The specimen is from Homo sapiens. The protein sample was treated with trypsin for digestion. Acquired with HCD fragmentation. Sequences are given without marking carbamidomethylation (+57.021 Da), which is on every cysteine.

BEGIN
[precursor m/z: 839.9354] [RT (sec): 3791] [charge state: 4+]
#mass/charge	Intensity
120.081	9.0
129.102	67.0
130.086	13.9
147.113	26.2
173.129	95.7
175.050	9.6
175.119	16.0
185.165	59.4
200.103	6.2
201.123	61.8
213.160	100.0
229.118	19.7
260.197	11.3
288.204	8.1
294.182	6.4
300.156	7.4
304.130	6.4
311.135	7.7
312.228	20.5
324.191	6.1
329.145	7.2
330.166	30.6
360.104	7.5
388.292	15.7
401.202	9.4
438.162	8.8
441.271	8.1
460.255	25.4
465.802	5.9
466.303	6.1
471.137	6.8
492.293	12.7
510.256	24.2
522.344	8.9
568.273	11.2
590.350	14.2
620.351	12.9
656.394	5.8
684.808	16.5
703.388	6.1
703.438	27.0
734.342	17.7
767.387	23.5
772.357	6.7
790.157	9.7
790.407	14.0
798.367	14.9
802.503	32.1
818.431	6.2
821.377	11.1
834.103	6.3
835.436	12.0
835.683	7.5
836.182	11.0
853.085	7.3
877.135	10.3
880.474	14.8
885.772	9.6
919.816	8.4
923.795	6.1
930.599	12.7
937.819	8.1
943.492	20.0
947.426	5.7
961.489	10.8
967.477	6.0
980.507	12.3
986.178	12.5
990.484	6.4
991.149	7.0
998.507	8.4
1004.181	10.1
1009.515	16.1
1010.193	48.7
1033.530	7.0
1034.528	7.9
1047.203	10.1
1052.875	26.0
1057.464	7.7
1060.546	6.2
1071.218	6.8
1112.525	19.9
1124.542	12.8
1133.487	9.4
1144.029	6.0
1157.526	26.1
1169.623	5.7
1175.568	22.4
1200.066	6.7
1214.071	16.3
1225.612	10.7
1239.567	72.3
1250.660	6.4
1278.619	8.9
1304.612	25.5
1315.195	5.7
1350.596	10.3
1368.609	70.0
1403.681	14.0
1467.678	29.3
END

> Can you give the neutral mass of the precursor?
With 1.00728 as the proton mass, (m/z − 1.00728) × 4 = 3355.712 Da.

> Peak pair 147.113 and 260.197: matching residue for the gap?
Gap 113.084: leucine or isoleucine (L/I), residue mass 113.084.

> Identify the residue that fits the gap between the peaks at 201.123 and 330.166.
Spacing 129.043 -> glutamate (E), residue mass 129.043.

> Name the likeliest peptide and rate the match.
SLEAQAEKYSQKEDRYEEEIKVLSDKLK
Conf.: 0.99

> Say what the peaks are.
a2 at 173.129, y1-H2O at 129.102, b2 at 201.123, y7 at 802.503, b3 at 330.166, y6 at 703.438, y1 at 147.113, b19(2+) at 1157.526, y26(3+) at 1052.875, y23(3+) at 943.492, b20(2+) at 1214.071, y3 at 388.292, y5 at 590.350, y1-NH3 at 130.086, y8 at 930.599, y24(3+) at 986.178, precursor-H2O(4+) at 835.436, y2 at 260.197, b4 at 401.202, y9(2+) at 522.344, y22(3+) at 919.816, int EAQ-H2O at 311.135, precursor-NH3(4+) at 835.683, int EAQ at 329.145, y20(2+) at 1250.660, b25(3+) at 990.484, y20(3+) at 834.103, y8(2+) iso1 at 466.303, y8(2+) at 465.802

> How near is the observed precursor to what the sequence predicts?
The calculated m/z comes out at 839.9360, for an error of -0.7 ppm.

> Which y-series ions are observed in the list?
y1, y2, y3, y5, y6, y7, y8, y9, y20, y22, y23, y24 and y26.

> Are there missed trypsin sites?
Missed cleavages: 5; C-terminal to K8, K12, R15, K21 and K26.

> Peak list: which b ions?
b2, b3, b4, b19, b20 and b25.